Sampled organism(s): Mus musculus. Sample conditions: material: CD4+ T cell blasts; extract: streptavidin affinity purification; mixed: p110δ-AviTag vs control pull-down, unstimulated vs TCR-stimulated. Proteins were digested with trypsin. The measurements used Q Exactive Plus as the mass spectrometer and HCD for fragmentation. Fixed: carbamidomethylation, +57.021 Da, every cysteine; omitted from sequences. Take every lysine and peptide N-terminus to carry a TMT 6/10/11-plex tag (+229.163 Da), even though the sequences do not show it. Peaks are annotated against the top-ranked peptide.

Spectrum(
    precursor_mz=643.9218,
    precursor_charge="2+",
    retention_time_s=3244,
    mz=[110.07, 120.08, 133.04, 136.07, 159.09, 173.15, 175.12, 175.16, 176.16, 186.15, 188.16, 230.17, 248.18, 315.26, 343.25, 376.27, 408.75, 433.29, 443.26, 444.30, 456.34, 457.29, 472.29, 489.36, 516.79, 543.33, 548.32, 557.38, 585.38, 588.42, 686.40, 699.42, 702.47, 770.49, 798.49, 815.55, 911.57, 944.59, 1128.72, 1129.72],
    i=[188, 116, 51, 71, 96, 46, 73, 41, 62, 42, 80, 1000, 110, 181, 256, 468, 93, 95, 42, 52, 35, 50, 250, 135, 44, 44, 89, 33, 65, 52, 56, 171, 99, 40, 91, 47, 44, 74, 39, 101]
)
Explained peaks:
376.27 y1 +K
489.36 y2 +L
588.42 y3 +V
702.47 y4 +N
815.55 y5 +I
944.59 y6 +E
343.25 b1 +L
472.29 b2 +E
585.38 b3 +I
699.42 b4 +N
798.49 b5 +V
911.57 b6 +L
315.26 a1
444.30 a2
557.38 a3
770.49 a5
230.17 cleaved tag
Putative IDs:
* LEINVLK (confidence 0.99)
Modified residues: only the fixed ones | Calculated monoisotopic mass: 1285.8375 Da | Explained intensity: 65% | Cleavages seen: 6 of 6 | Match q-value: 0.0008 | Source protein: Dual specificity protein kinase CLK3 (Clk3, O35492) | Taxon: Mus musculus | Order taken from the database: none